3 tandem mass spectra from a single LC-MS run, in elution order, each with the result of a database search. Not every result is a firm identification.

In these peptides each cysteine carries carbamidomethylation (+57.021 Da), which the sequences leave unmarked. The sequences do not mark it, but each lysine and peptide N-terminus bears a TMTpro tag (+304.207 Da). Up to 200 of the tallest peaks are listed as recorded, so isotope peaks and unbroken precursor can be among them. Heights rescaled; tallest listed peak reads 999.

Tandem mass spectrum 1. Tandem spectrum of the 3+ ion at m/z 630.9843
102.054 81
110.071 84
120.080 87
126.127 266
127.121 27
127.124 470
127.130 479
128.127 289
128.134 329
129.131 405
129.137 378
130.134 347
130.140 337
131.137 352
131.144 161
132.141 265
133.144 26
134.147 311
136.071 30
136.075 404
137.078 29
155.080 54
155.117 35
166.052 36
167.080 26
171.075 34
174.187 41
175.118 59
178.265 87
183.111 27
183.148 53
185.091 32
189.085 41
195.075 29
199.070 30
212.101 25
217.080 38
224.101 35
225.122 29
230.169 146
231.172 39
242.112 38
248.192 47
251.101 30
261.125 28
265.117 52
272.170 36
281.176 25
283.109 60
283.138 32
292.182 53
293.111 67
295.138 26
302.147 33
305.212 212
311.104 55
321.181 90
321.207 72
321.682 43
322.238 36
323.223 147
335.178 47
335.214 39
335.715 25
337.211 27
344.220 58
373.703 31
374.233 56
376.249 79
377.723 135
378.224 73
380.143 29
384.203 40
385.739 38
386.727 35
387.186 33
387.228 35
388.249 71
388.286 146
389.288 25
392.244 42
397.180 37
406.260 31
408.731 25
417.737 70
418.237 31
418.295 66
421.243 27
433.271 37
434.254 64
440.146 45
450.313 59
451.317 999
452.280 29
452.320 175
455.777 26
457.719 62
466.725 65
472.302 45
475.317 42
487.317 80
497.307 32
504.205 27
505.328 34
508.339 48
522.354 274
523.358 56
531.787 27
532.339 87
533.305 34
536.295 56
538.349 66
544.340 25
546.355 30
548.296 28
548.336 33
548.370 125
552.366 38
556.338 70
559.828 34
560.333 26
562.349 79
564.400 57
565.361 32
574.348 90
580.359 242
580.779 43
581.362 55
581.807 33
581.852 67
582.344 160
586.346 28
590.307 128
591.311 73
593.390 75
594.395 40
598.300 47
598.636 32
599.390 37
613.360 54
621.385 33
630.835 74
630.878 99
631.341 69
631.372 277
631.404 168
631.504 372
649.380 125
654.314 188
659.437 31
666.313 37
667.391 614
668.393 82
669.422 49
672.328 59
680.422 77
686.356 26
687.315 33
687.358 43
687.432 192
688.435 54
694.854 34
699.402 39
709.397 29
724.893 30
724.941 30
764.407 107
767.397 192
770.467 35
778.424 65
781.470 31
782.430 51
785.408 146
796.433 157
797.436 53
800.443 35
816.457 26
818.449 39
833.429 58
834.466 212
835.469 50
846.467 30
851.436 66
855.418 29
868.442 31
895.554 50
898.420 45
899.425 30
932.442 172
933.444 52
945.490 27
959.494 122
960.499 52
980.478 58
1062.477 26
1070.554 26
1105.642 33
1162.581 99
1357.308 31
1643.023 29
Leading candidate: S(+79.97)LSLM(+15.99)YESEK
Estimated probability: 0.75
Not ruled out: SLS(+79.97)LM(+15.99)YESEK (0.05)
Localization is not certain.
Observed mass: 1889.931 Da
Ion assignments (top candidate): y1 (451.317); y2 (580.359); y3 (667.391); y4 (796.433); y5 (959.494); b3 (672.328); b4 (785.408); b5 (932.442); y2-H2O (562.349); y3-H2O (649.380); y4-H2O (778.424); b2-H3PO4 (487.317); b3-H3PO4 (574.348); b3-H2O (654.314); b4-H3PO4 (687.432); b4-H2O (767.397); b5-H3PO4 (834.466); b5-CH4SO (868.442); int. ES-CO (189.085); int. ES-H2O (199.070); int. ES (217.080); int. LM(+15.99) (261.125); int. YE-CO (265.117); int. M(+15.99)Y-CO (283.109); int. YE (293.111); int. M(+15.99)Y (311.104); int. YES (380.143); int. M(+15.99)YE (440.146); imm E (102.054); imm Y (136.075); cleaved tag (305.212); reporter (126.127); reporter (127.121); reporter (127.124); reporter (127.130); reporter (128.127); reporter (128.134); reporter (129.131); reporter (129.137); reporter (130.134); reporter (130.140); reporter (131.137); reporter (131.144); reporter (132.141); reporter (133.144); reporter (134.147); imm Y isotope (137.078); y1 isotope (452.320); y2 isotope (581.362); y3 isotope (668.393); b4-H3PO4 isotope (688.435); y4 isotope (797.436); b5-H3PO4 isotope (835.469); b5 isotope (933.444); y5 isotope (960.499)

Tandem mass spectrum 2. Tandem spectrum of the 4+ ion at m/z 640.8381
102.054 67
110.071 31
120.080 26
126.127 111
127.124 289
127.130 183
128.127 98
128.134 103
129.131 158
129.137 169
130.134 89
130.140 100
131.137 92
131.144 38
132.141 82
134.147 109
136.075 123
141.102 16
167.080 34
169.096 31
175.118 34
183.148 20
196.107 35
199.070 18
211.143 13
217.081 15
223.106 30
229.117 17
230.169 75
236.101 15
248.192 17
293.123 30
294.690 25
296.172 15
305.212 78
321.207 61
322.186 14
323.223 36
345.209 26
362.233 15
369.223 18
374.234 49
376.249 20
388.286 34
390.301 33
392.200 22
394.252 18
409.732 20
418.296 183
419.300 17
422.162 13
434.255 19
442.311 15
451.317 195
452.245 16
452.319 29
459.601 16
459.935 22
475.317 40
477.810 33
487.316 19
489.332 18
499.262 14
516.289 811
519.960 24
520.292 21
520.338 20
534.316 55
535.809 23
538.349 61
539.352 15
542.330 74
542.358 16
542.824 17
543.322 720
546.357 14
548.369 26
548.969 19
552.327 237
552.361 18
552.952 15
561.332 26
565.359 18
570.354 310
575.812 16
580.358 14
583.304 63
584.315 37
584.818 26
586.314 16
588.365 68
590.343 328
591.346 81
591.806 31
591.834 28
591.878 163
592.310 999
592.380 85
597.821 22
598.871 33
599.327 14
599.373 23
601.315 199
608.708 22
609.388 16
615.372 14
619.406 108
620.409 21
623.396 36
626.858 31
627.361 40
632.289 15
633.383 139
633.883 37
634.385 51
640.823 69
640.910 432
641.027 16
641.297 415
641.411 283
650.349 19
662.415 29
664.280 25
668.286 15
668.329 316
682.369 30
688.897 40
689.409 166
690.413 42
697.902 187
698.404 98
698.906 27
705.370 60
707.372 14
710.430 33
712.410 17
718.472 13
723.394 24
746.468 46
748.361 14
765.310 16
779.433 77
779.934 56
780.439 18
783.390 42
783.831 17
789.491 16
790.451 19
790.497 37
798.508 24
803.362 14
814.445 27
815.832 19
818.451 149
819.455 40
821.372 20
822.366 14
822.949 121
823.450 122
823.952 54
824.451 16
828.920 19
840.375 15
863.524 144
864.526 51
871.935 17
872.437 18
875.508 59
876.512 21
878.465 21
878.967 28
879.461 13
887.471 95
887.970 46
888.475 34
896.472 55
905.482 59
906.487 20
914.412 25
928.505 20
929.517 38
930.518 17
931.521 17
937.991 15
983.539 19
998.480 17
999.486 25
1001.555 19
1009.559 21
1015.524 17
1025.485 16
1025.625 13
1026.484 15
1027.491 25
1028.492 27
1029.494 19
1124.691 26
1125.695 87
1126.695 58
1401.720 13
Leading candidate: GLDVESYES(+79.97)LERPLHK
Estimated probability: 0.98
Not ruled out: none found
Mods: phosphorylation on S9; Theoretical neutral mass: 2559.3231 Da; Share of listed intensity explained: 34%; Backbone bonds with an ion: 13 of 15; Observed mass: 2559.323 Da; Order not shown by the fragments: Y7-E8, P13-L14
Ion assignments: y1 (451.317); y2(2+) (294.690); y4 (798.508); y5(2+) (477.810); y6(2+) (542.330); y7(2+) (598.871); y8(2+) (682.369); y11(2+) (871.935); b1 (362.233); b2 (475.317); b3 (590.343); b4 (689.409); b5 (818.451); b6 (905.482); y8-H3PO4(2+) (633.383); y9-H3PO4(2+) (697.902); y10-H3PO4(2+) (779.433); y11-H3PO4(2+) (822.949); b6-H2O (887.471); b14-H3PO4(2+) (937.991); imm E (102.054); imm H (110.071); imm Y (136.075); cleaved tag (305.212); reporter (126.127); reporter (127.124); reporter (127.130); reporter (128.127); reporter (128.134); reporter (129.131); reporter (129.137); reporter (130.134); reporter (130.140); reporter (131.137); reporter (131.144); reporter (132.141); reporter (134.147); y1 isotope (452.319); b3 isotope (591.346); y7(2+) isotope (599.373); y8-H3PO4(2+) isotope (633.883); y8-H3PO4(2+) 2nd isotope (634.385); b4 isotope (690.413); y9-H3PO4(2+) isotope (698.404); y9-H3PO4(2+) 2nd isotope (698.906); y10-H3PO4(2+) isotope (779.934); y10-H3PO4(2+) 2nd isotope (780.439); b5 isotope (819.455); y11-H3PO4(2+) isotope (823.450); y11-H3PO4(2+) 2nd isotope (823.952); y11-H3PO4(2+) 3rd isotope (824.451); y11(2+) isotope (872.437); b6-H2O isotope (888.475); b6 isotope (906.487)

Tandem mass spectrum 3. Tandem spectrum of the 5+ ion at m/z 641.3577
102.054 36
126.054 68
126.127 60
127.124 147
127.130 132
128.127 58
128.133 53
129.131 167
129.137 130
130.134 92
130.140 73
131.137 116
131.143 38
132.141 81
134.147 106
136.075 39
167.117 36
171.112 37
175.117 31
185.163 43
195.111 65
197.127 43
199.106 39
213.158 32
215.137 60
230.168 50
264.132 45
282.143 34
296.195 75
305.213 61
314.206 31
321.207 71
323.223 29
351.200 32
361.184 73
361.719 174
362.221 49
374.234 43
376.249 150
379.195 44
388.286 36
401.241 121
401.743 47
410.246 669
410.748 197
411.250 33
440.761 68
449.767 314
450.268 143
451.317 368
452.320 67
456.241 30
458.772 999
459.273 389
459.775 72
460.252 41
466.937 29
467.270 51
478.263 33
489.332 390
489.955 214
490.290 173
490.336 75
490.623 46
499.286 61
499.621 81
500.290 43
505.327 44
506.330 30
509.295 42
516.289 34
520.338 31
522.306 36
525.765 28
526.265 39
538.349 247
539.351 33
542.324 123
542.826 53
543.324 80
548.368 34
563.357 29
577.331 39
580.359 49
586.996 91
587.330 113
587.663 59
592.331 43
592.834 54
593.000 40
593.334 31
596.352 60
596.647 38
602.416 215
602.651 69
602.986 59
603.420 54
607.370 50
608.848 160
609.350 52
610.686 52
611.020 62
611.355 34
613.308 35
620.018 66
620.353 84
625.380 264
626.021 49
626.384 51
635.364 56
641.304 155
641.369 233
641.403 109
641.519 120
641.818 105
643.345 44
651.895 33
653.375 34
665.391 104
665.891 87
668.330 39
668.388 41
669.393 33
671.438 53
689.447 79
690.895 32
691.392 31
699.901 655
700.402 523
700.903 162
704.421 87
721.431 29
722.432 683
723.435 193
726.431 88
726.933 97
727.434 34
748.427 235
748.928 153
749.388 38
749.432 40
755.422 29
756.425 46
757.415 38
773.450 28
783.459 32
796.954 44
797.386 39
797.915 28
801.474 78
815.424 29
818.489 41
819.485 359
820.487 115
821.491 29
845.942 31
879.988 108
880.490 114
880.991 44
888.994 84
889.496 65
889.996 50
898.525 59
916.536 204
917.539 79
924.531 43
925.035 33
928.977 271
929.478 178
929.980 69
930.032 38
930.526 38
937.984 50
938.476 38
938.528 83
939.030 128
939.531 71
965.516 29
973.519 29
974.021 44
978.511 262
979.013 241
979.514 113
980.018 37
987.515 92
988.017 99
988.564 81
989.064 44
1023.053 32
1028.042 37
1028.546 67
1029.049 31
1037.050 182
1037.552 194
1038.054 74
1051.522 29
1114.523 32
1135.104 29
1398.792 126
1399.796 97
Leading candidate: AILSEQNRIS(+79.97)PPPSVVLTPPPSSK
Estimated probability: 0.99
Not ruled out: none found
Mods: phosphorylation on S10; Theoretical neutral mass: 3201.7660 Da; Share of listed intensity explained: 73%; Backbone bonds with an ion: 18 of 23; Observed mass: 3201.752 Da; Order not shown by the fragments: Q6-R8, S10-P12, P13-S14
Ion assignments: y1 (451.317); y2 (538.349); y3 (625.380); y4 (722.432); y4(2+) (361.719); y5 (819.485); y5(2+) (410.246); y6 (916.536); y6(2+) (458.772); y7(2+) (509.295); b1 (376.249); b2 (489.332); b3 (602.416); b4 (689.447); b5 (818.489); b8(2+) (608.848); b9(2+) (665.391); b12(2+) (845.942); b14(2+) (937.984); b15(2+) (987.515); b16(2+) (1037.050); y2-H2O (520.338); y3-H2O (607.370); y4-H2O (704.421); y5-H2O (801.474); y5-H2O(2+) (401.241); y6-H2O (898.525); y6-H2O(2+) (449.767); b4-H2O (671.438); b10-H3PO4 (1398.792); b10-H3PO4(2+) (699.901); b11-H3PO4(2+) (748.427); b12-H3PO4(2+) (796.954); b14-H3PO4(2+) (888.994); b14-H2O(2+) (928.977); b15-H3PO4(2+) (938.528); b15-H2O(2+) (978.511); b16-H2O(2+) (1028.042); b16-NH3(2+) (1028.546); b18-H2O(2+) (1135.104); int. PP-CO (167.117); int. TP-CO (171.112); int. VL-CO (185.163); int. PP (195.111); int. LT-H2O (197.127); int. TP (199.106); int. VL (213.158); int. LT (215.137); int. PPS-H2O (264.132); int. PPS (282.143); int. ILS-H2O (296.195); int. ILS (314.206); int. PPPS (379.195); int. PPPSV (478.263); int. PPPSVV (577.331); imm E (102.054); cleaved tag (305.213); reporter (126.127); reporter (127.124); reporter (127.130); reporter (128.127); reporter (128.133); reporter (129.131); reporter (129.137); reporter (130.134); reporter (130.140); reporter (131.137); reporter (131.143); reporter (132.141); reporter (134.147); y4(2+) isotope (362.221); y5-H2O(2+) isotope (401.743); y5(2+) isotope (410.748); y5(2+) 2nd isotope (411.250); y6-H2O(2+) isotope (450.268); y1 isotope (452.320); y6(2+) isotope (459.273); y6(2+) 2nd isotope (459.775); b2 isotope (490.336); y2 isotope (539.351); b3 isotope (603.420); b8(2+) isotope (609.350); y3 isotope (626.384); b9(2+) isotope (665.891); b10-H3PO4(2+) isotope (700.402); b10-H3PO4(2+) 2nd isotope (700.903); y4 isotope (723.435); b11-H3PO4(2+) isotope (748.928); b11-H3PO4(2+) 2nd isotope (749.432); y5 isotope (820.487); y5 2nd isotope (821.491); b14-H3PO4(2+) isotope (889.496); b14-H3PO4(2+) 2nd isotope (889.996); y6 isotope (917.539); b14-H2O(2+) isotope (929.478); b14-H2O(2+) 2nd isotope (929.980); b15-H3PO4(2+) isotope (939.030); b15-H3PO4(2+) 2nd isotope (939.531); b15-H2O(2+) isotope (979.013); b15-H2O(2+) 2nd isotope (979.514); b15-H2O(2+) 3rd isotope (980.018); b15(2+) isotope (988.017); b16-NH3(2+) isotope (1029.049); b16(2+) isotope (1037.552); b16(2+) 2nd isotope (1038.054); b10-H3PO4 isotope (1399.796)

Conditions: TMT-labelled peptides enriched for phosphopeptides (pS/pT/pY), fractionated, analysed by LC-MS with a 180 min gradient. Sample details: fraction: 6. The proteins were cleaved with trypsin. The method of fragmentation was HCD.